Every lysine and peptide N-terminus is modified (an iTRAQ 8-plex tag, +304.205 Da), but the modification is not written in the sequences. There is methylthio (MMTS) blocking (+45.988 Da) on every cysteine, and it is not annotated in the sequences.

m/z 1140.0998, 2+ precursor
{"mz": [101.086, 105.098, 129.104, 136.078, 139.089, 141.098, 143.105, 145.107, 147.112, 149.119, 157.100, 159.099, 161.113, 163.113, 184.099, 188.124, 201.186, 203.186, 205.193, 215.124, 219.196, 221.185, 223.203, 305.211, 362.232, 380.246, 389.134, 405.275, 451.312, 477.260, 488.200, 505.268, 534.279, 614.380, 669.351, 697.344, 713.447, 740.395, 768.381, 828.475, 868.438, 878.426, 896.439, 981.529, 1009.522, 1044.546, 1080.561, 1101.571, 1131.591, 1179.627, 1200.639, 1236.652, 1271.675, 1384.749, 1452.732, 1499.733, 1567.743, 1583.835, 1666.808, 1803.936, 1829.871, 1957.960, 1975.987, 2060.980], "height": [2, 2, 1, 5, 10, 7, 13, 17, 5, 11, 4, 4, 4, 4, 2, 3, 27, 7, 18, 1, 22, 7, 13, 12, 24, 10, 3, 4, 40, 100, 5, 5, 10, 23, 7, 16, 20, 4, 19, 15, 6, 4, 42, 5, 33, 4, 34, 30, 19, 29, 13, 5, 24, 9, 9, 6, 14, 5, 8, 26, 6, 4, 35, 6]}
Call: GNGYAQIAVGTDDVYK
Match probability: 0.90
Modifications: only the fixed ones
Molecular formula: C87[13C]14H159N25[15N]2O32
Precursor error: -9.0 ppm
Intensity explained: 30%
Cleavages seen: 11 of 15
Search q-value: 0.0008
Protein match: lactoylglutathione lyase (LLUT_LOCUS31768, A0AAV1YAA3)
Residues: 211-226
Order not shown by the fragments: G3-Q6, T11-D12
Assigned peaks: 451.312 [y1], 1101.571 [y7], 1803.936 [y14], 362.232 [b1], 1271.675 [y9], 614.380 [y2], 713.447 [y3], 1131.591 [parent-NH3++], 828.475 [y4], 1200.639 [y8], 305.211 [whole tag], 1384.749 [y10], 878.426 [b6-NH3], 1044.546 [y6]

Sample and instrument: Organisms in this study: Lupinus albus and Lupinus mutabilis. Recorded for this sample: material: embryonic axes; time: 96 h in vitro culture; medium: Heller medium. The proteins had been digested by trypsin. Instrument for these spectra: Q Exactive.